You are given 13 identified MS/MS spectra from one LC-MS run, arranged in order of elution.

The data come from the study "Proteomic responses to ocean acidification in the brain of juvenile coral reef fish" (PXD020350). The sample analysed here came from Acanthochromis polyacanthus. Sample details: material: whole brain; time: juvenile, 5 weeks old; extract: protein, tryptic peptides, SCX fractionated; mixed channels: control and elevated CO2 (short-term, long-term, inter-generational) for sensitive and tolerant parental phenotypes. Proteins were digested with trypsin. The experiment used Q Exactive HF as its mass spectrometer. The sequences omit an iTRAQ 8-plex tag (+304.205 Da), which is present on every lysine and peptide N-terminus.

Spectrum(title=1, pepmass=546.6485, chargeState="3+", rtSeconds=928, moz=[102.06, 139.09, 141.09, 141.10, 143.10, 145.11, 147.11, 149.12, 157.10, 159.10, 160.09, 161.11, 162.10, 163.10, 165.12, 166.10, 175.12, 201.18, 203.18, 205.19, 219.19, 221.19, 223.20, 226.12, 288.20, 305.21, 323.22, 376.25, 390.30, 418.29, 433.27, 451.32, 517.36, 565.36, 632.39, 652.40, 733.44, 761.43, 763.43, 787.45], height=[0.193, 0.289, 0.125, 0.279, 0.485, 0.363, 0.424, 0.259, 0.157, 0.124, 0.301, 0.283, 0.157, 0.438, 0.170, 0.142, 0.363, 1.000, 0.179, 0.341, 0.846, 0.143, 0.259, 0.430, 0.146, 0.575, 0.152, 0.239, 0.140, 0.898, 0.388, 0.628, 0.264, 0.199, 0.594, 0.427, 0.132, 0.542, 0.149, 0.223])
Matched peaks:
  451.32 y1 +K
  565.36 y2 +N
  652.40 y3 +S
  418.29 b1 +I
  517.36 b2 +V
  632.39 b3 +D
  761.43 b4 +E
  763.43 y4-NH3
  390.30 a1
  733.44 a4
  102.06 immonium E
  305.21 cleaved tag
Peptide: IVDEPQSNK [confident, 99%]

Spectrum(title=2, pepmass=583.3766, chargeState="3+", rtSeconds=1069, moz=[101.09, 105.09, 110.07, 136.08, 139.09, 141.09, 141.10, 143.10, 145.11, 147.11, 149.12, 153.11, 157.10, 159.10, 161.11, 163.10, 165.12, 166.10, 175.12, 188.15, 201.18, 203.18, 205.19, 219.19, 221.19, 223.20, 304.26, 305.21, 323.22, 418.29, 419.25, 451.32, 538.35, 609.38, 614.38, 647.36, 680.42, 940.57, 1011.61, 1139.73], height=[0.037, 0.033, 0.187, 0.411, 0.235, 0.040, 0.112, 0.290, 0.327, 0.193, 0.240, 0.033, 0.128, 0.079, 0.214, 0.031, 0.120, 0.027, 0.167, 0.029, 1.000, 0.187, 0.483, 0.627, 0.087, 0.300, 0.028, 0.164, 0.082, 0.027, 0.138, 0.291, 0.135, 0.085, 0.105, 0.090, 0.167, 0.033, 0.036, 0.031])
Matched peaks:
  451.32 y1 +K
  538.35 y2 +S
  609.38 y3 +A
  680.42 y4 +A
  940.57 y6 +FL
  1011.61 y7 +A
  1139.73 b5
  305.21 cleaved tag
Peptide: KAFLAASK [probable, 90%]

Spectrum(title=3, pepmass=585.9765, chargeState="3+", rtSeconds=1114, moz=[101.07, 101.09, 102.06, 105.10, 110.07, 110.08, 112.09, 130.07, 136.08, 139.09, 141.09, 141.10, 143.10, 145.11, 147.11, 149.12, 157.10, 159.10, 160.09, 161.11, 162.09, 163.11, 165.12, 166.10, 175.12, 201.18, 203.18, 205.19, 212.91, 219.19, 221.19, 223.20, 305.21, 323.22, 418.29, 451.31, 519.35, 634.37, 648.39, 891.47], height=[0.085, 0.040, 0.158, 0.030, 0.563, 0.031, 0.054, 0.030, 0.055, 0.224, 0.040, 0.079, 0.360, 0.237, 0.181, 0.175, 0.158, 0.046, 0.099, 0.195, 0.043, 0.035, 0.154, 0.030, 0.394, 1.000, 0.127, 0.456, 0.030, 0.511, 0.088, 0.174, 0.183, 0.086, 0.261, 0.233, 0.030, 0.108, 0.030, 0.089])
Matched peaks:
  175.12 y1 +R
  418.29 b1 +L
  519.35 b2 +T
  634.37 b3 +D
  891.47 b5 +QE
  101.07 immonium Q
  102.06 immonium E
  112.09 immonium R-NH3
  136.08 immonium Y
  305.21 cleaved tag
Peptide: LTDQELEEYRR [probable, 90%]

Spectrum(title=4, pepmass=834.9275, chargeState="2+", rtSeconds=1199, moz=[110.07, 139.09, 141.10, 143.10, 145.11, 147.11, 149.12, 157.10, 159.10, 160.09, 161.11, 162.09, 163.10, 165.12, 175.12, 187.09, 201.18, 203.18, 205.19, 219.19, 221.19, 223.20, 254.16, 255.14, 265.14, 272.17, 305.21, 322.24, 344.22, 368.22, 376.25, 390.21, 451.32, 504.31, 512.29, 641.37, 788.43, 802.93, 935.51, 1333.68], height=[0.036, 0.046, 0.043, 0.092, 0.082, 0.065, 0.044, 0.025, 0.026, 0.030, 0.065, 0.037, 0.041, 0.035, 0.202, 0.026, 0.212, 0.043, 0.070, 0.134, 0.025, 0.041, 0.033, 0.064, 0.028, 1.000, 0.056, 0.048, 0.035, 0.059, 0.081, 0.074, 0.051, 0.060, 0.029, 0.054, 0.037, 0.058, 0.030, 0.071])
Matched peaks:
  175.12 y1 +R
  272.17 y2 +P
  376.25 b1 +A
  504.31 b2 +Q
  641.37 b3 +H
  788.43 b4 +F
  935.51 b5 +F
  254.16 y2-H2O
  255.14 y2-NH3
  1333.68 b9-CH4SO
  802.93 prec-CH4SO++
  110.07 immonium H
  305.21 cleaved tag
Peptide: AQHFFM(ox)VTDPR [confident, 99%]

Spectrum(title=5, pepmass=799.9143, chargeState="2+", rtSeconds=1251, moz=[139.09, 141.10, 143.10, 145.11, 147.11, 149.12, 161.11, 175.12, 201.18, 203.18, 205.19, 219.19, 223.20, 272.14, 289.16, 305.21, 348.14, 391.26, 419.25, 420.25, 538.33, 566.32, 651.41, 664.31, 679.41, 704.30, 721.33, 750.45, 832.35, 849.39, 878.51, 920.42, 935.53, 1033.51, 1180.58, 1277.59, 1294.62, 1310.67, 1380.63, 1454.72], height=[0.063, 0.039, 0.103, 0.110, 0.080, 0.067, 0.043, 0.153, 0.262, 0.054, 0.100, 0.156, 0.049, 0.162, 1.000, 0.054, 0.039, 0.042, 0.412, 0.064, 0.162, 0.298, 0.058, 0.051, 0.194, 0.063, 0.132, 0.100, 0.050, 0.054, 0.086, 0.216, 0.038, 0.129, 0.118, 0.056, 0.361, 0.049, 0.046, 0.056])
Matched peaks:
  175.12 y1 +R
  289.16 y2 +N
  664.31 y5 +PYD
  721.33 y6 +G
  849.39 y7 +Q
  920.42 y8 +A
  1033.51 y9 +I
  1180.58 y10 +F
  419.25 b1 +N
  566.32 b2 +F
  679.41 b3 +I
  750.45 b4 +A
  878.51 b5 +Q
  935.53 b6 +G
  1310.67 b9 +PYD
  272.14 y2-NH3
  704.30 y6-NH3
  832.35 y7-NH3
  391.26 a1
  538.33 a2
  651.41 a3
  305.21 cleaved tag
Peptide: NFIAQGPYDNR [confident, 99%]

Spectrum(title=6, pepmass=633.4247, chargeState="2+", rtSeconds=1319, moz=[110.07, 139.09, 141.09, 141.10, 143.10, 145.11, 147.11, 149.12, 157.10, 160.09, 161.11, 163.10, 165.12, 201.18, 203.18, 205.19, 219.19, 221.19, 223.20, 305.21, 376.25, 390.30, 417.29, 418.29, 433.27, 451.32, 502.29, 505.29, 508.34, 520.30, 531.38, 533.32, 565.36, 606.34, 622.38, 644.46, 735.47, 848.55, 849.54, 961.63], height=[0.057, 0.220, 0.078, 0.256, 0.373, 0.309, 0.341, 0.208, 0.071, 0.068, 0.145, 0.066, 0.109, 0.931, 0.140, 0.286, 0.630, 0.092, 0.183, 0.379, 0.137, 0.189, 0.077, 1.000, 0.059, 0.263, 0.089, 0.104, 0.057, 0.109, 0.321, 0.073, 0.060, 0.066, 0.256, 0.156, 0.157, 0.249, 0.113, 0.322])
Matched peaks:
  451.32 y1 +K
  508.34 y2 +G
  565.36 y3 +G
  622.38 y4 +G
  735.47 y5 +L
  848.55 y6 +L
  418.29 b1 +I
  531.38 b2 +L
  644.46 b3 +L
  390.30 a1
  305.21 cleaved tag
Peptide: ILLGGGK [confident, 99%]

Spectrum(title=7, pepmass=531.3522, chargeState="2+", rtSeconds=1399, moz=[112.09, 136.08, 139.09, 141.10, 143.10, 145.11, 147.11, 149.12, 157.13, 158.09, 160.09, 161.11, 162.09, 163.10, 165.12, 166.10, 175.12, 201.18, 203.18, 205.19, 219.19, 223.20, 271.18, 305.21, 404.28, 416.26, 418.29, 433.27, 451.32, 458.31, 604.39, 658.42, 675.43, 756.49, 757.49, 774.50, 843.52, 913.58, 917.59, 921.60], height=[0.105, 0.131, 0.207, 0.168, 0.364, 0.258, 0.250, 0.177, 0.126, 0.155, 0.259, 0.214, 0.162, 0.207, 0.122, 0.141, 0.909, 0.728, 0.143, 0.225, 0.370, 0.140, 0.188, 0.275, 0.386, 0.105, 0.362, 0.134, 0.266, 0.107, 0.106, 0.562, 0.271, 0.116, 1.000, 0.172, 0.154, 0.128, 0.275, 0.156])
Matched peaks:
  175.12 y1 +R
  458.31 y4 +AVL
  658.42 y6 +SI
  404.28 b1 +V
  604.39 b3 +SI
  675.43 b4 +A
  774.50 b5 +V
  158.09 y1-NH3
  271.18 y2-NH3
  756.49 b5-H2O
  112.09 immonium R-NH3
  305.21 cleaved tag
Peptide: VSIAVLR [confident, 98%]

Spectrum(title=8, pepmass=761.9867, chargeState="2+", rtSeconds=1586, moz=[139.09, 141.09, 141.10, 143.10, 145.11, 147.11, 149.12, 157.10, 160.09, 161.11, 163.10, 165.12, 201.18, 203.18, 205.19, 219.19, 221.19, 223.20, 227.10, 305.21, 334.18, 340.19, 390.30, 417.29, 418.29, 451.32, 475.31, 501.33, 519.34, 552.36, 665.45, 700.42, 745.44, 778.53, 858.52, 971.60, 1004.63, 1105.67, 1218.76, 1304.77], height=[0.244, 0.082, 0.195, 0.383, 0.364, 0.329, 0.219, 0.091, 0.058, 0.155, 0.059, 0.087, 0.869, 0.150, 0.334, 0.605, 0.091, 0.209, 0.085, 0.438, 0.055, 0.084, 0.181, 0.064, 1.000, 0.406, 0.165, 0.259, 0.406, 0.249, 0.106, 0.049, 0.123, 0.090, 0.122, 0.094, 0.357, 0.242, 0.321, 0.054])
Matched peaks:
  451.32 y1 +K
  552.36 y2 +T
  665.45 y3 +L
  778.53 y4 +L
  1004.63 y6 +PE
  1105.67 y7 +T
  418.29 b1 +I
  519.34 b2 +T
  745.44 b4 +PE
  858.52 b5 +L
  971.60 b6 +L
  501.33 b2-H2O
  390.30 a1
  340.19 int. PEL
  305.21 cleaved tag
Peptide: ITPELLTK [confident, 99%]

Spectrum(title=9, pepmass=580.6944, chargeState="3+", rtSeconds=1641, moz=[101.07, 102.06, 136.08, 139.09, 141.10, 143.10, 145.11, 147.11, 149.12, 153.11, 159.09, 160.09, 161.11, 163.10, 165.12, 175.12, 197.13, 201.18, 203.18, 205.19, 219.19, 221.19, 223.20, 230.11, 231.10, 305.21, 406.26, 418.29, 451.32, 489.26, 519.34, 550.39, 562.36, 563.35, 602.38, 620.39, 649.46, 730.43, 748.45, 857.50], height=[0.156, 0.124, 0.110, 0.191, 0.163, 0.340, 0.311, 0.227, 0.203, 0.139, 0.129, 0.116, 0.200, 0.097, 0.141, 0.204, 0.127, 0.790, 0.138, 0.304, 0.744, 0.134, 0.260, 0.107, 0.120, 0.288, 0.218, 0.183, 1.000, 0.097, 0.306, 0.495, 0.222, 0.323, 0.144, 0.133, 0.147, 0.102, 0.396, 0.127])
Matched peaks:
  451.32 y1 +K
  550.39 y2 +V
  649.46 y3 +V
  406.26 b1 +T
  519.34 b2 +I
  620.39 b3 +T
  748.45 b4 +Q
  602.38 b3-H2O
  730.43 b4-H2O
  101.07 immonium Q
  102.06 immonium E
  305.21 cleaved tag
Peptide: TITQLTEVVK [confident, 99%]

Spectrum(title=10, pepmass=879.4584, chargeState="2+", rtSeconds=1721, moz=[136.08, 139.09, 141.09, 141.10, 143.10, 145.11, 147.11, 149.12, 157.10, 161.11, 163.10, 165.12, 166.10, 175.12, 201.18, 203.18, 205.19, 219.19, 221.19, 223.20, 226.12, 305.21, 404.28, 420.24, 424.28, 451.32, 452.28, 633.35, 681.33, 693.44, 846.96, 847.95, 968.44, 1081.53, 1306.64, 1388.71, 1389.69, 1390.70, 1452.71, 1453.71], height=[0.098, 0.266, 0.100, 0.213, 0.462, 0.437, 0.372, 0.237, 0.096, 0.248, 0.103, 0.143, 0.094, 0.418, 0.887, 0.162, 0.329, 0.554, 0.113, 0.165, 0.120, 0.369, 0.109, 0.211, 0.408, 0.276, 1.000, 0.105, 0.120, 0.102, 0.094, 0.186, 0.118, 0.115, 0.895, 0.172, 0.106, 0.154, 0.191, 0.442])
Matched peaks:
  175.12 y1 +R
  681.33 y6
  968.44 y9 +SAE
  1081.53 y10 +L
  1306.64 y12 +PQ
  452.28 b1 +F
  424.28 a1
  305.21 cleaved tag
Peptide: FPQLSAESFANSR [probable, 90%]

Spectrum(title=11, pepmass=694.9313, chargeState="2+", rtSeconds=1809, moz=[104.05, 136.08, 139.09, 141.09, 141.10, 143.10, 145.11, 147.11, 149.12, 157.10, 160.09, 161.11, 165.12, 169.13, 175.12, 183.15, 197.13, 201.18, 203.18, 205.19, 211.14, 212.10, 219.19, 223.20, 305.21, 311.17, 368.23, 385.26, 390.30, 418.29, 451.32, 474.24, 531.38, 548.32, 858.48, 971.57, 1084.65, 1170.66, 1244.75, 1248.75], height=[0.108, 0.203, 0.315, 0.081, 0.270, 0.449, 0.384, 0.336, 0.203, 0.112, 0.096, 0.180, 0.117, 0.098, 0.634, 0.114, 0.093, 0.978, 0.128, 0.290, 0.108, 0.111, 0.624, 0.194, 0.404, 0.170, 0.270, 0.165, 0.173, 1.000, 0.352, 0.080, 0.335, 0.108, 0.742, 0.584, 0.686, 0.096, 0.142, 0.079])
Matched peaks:
  175.12 y1 +R
  385.26 y3 +PI
  548.32 y4 +Y
  858.48 y7 +PNV
  971.57 y8 +L
  418.29 b1 +I
  531.38 b2 +L
  368.23 y3-NH3
  390.30 a1
  183.15 int. LP-CO
  211.14 int. LP
  212.10 int. PN
  311.17 int. PNV
  474.24 int. PNVY
  136.08 immonium Y
  305.21 cleaved tag
Peptide: ILPNVYPIR [confident, 99%]

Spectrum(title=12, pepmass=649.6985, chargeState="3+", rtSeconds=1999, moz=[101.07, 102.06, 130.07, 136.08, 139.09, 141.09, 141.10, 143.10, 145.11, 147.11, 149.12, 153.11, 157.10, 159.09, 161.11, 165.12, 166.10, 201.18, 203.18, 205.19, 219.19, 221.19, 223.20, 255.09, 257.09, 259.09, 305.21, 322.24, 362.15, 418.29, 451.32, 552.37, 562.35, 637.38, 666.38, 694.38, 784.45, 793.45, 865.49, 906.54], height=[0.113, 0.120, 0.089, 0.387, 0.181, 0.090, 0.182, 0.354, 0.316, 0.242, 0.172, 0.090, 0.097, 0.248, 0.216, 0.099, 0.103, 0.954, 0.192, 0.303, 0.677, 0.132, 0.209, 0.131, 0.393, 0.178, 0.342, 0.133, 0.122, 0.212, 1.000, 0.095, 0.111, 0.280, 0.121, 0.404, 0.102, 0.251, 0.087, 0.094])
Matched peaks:
  451.32 y1 +K
  637.38 y3 +GE
  784.45 y4 +F
  694.38 b3 +FNQ
  793.45 b4 +V
  906.54 b5 +L
  562.35 y2-H2O
  101.07 immonium Q
  102.06 immonium E
  305.21 cleaved tag
Peptide: FNQVLEQFGEK [confident, 99%]

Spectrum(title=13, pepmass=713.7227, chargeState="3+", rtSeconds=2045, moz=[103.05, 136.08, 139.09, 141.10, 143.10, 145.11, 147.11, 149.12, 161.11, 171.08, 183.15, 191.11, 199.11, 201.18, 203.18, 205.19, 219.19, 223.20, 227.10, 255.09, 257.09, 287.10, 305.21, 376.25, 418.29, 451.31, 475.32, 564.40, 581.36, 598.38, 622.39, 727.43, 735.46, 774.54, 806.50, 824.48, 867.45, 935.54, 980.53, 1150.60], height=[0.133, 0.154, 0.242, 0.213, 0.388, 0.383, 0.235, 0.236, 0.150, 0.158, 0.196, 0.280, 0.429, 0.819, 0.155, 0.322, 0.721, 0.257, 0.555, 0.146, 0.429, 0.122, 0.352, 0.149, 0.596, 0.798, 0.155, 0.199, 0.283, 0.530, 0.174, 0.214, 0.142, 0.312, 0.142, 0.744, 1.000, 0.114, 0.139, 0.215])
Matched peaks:
  451.31 y1 +K
  598.38 y2 +F
  727.43 y3 +E
  824.48 y4 +P
  418.29 b1 +L
  581.36 b2 +Y
  867.45 b6
  980.53 b7 +L
  1150.60 b9-H2O
  287.10 int. GGGD
  136.08 immonium Y
  305.21 cleaved tag
Peptide: LYGGGDLTSFPEFK [confident, 99%]